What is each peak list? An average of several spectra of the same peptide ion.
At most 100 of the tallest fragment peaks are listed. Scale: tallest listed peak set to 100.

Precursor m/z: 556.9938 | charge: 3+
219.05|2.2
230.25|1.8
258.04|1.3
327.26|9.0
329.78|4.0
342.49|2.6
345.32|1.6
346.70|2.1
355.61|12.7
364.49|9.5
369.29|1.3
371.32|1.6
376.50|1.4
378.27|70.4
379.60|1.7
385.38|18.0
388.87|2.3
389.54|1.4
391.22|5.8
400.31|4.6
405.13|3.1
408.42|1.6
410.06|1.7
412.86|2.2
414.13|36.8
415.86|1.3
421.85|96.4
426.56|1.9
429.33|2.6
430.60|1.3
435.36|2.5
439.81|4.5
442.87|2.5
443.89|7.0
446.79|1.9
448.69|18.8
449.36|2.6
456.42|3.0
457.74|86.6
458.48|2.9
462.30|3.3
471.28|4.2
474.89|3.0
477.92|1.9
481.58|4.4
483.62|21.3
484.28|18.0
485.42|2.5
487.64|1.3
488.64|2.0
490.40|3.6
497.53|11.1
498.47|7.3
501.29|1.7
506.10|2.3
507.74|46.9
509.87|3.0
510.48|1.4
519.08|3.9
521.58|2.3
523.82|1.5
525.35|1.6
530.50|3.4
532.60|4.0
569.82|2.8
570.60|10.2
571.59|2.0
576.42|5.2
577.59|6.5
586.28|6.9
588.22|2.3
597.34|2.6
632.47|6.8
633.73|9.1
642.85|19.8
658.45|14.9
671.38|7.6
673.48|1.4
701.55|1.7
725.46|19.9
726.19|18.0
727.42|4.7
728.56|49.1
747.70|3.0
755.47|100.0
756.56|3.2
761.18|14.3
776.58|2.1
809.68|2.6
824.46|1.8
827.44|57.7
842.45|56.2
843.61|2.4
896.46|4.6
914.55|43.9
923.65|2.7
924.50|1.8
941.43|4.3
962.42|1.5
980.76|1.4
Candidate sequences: {"[+229.1629]-LLNTGVSPC[+57.0215]LPLR": "more likely than not, 75%", "[+229.1629]-LINTGVSPC[+57.0215]LPLR": "less likely, 20%"}
Annotated peaks for the leading candidate:
y3 +PLR	385.38
y5 +C[+57.0215]L	658.45
y6 +P	755.47
y6^2	378.27
y7 +S	842.45
y7^2	421.85
y8 +V	941.43
y8^2	471.28
b2 +[+229.1629]-LL	456.42
b3 +N	570.60
b4 +T	671.38
b5 +G	728.56
b6 +V	827.44
b6^2	414.13
b7 +S	914.55
b7^2	457.74
b10^2 +PC[+57.0215]L	642.85
b7-H2O^2	448.69
b8-H2O^2	497.53
b3+i	571.59
y6+i	756.56
y7+i	843.61

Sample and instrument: The biological material was derived from Zea mays. Method used for fragmentation: CID. Low-resolution MS/MS; allow 0.5 m/z on fragment masses.